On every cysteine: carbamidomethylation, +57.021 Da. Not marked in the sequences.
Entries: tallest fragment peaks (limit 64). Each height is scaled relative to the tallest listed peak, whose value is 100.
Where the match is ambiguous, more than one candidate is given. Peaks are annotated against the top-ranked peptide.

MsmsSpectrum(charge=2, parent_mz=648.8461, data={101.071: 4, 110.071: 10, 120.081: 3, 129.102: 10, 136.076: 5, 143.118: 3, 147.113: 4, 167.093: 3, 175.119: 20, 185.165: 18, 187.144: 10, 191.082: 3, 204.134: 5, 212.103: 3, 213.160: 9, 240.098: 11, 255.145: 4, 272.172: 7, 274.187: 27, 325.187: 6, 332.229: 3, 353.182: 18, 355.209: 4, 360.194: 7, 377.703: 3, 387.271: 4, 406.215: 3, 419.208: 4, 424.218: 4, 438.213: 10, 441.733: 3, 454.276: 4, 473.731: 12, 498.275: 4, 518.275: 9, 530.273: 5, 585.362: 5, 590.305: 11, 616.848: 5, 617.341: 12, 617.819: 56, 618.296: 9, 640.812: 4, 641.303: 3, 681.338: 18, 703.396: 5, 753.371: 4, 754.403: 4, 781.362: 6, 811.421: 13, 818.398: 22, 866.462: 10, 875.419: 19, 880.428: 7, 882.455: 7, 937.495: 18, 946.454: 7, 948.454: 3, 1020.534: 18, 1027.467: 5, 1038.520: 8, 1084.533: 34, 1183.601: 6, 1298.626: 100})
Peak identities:
m/z 1084.533: y_9
m/z 185.165: a_2
m/z 1020.534: y_9-CH4SO
m/z 937.495: y_8
m/z 866.462: y_7
m/z 129.102: y_1-H2O
m/z 213.160: b_2
m/z 360.194: b_3
m/z 1183.601: y_10
m/z 616.848: precursor-CH4SO 2+
m/z 703.396: y_6
m/z 136.076: immonium Y
m/z 204.134: y_2
m/z 147.113: y_1
m/z 332.229: y_3
Peptide candidates:
  LVM[+15.9949]AYEELKGK (0.45)
  LM[+15.9949]VAYEELKGK (0.30)
Measured neutral mass: 1295.678 Da

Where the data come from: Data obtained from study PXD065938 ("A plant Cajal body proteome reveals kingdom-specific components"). The sample comes from Nicotiana benthamiana. Sample conditions: material: leaf nuclear fractions and isolated Cajal bodies; extract: fluorescence-activated sorted nuclei and particles, crosslink reversed; method: label-free, Orbitrap Exploris 480, top20 HCD; pooled peak list. Cleavage enzyme: trypsin. Charge deconvolution was applied to those fragments whose charge was readable.